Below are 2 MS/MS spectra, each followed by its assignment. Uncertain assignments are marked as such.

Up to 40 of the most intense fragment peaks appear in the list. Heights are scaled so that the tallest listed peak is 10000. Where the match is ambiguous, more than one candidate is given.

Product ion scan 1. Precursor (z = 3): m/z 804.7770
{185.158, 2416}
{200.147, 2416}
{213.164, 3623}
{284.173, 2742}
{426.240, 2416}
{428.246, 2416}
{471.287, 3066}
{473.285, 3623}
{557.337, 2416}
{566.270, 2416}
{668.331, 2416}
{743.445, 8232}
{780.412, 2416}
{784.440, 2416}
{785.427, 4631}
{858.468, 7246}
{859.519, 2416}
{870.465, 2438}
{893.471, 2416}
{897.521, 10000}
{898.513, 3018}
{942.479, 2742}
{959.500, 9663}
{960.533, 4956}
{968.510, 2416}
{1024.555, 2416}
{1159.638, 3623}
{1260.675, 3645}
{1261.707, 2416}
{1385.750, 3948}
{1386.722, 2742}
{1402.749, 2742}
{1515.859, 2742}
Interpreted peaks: y7 = 743.45, y8 +D = 858.47, y9 +T = 959.50, y11 +SL = 1159.64, y12 +T = 1260.68, y14 +AA = 1402.75, y15 +I = 1515.86, b2 +VL = 213.16, b9 = 897.52, y9-NH3 = 942.48, y14-NH3 = 1385.75
Putative IDs: {"VLAESGLNIIAATSLTDAAQQVVK": 0.90}

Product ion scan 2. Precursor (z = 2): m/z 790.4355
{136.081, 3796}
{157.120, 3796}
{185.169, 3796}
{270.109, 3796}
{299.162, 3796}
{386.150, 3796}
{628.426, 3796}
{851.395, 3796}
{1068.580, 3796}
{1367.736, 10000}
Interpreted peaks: y10 = 1068.58, y13 +EGI = 1367.74
Putative IDs: {"LVEGISTLAAAFYPK": 0.35, "none of these": 0.65}

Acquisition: For digestion, trypsin was used. Mass spectrometer: Orbitrap Fusion.